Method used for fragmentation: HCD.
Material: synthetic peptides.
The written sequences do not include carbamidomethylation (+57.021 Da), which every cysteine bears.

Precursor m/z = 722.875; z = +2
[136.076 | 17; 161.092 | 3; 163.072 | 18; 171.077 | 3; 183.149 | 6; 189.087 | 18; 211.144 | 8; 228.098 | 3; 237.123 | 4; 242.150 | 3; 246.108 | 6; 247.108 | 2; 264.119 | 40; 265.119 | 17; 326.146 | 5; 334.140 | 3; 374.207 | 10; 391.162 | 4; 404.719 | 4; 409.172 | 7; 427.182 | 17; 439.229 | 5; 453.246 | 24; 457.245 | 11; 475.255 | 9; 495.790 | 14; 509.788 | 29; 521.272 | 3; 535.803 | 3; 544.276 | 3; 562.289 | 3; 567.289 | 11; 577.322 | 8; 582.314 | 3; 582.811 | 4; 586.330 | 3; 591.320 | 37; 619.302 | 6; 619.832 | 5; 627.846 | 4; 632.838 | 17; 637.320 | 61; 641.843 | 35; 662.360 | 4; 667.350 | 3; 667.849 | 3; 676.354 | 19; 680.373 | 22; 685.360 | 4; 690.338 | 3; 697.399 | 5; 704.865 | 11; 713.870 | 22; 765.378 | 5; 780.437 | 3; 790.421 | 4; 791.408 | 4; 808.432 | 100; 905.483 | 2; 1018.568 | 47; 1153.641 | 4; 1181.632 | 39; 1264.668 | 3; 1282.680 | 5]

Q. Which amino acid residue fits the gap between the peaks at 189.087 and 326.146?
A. The gap amounts to 137.059; the matching residue is histidine (H) at residue mass 137.059.

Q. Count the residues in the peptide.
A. 13 residues in total.

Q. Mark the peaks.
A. Y immonium (136.076), a2 (161.092), y2 (163.072), b2-H2O (171.077), internal PL-CO (183.149), b2 (189.087), internal PL (211.144), internal YT-CO (237.123), internal LQ (242.150), y3-H2O (246.108), internal YT-H2O (247.108), y3 (264.119), internal YT (265.119), b3 (326.146), internal PLY (374.207), b7^2+ (404.719), y4-H2O (409.172), y4 (427.182), b4 (439.229), b8^2+ (453.246), internal PLYT (475.255), b9^2+ (509.788), internal PLYTS (562.289), b5 (567.289), b10-H2O^2+ (582.314), b10-NH3^2+ (582.811), b10^2+ (591.320), y11-H2O^2+ (619.832), b11-H2O^2+ (632.838), y6 (637.320), b11^2+ (641.843), b6-H2O (662.360), b12-H2O^2+ (676.354), b6 (680.373), b12^2+ (685.360), prec-H2O^2+ (713.870), y7 (765.378), a7 (780.437), b7-H2O (790.421), b7-NH3 (791.408), b7 (808.432), b8 (905.483), b9 (1018.568), a10 (1153.641), b10 (1181.632), b11-H2O (1264.668), b11 (1282.680)

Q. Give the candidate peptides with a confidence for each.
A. TSHLQLQPLYTSG (99%)